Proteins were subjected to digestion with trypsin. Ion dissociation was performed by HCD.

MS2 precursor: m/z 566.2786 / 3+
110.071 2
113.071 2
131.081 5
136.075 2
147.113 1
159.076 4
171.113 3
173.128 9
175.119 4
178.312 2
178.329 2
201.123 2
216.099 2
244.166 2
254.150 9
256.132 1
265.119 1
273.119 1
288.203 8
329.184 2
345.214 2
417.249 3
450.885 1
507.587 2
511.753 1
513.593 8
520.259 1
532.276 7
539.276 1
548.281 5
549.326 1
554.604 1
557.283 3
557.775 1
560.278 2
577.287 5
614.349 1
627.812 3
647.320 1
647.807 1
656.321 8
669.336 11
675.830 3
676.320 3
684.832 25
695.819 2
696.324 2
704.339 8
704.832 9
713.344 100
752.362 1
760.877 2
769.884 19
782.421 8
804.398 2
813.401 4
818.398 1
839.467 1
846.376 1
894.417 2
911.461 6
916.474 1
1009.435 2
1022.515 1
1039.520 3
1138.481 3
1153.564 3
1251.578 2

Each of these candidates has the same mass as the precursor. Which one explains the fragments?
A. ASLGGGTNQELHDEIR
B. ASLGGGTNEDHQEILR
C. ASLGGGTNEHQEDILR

Answer: A

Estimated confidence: 0.99
Fragment ions: 175.119 y1; 288.203 y2; 417.249 y3; 532.276 y4; 669.336 y5; 782.421 y6; 911.461 y7; 1039.520 y8; 520.259 y8^2+; 1153.564 y9; 577.287 y9^2+; 627.812 y10^2+; 656.321 y11^2+; 684.832 y12^2+; 713.344 y13^2+; 769.884 y14^2+; 513.593 y14^3+; 813.401 y15^2+; 159.076 b2; 329.184 b4; 511.753 y8-NH3^2+; 647.320 y11-H2O^2+; 647.807 y11-NH3^2+; 675.830 y12-H2O^2+; 676.320 y12-NH3^2+; 704.339 y13-H2O^2+; 704.832 y13-NH3^2+; 760.877 y14-H2O^2+; 804.398 y15-H2O^2+; 254.150 b3-H2O; 131.081 a2; 244.166 a3; 560.278 p-H2O^3+; 171.113 int(LG); 173.128 int(SL-CO); 201.123 int(SL); 216.099 int(TN); 273.119 int(GTN); 110.071 imm(H)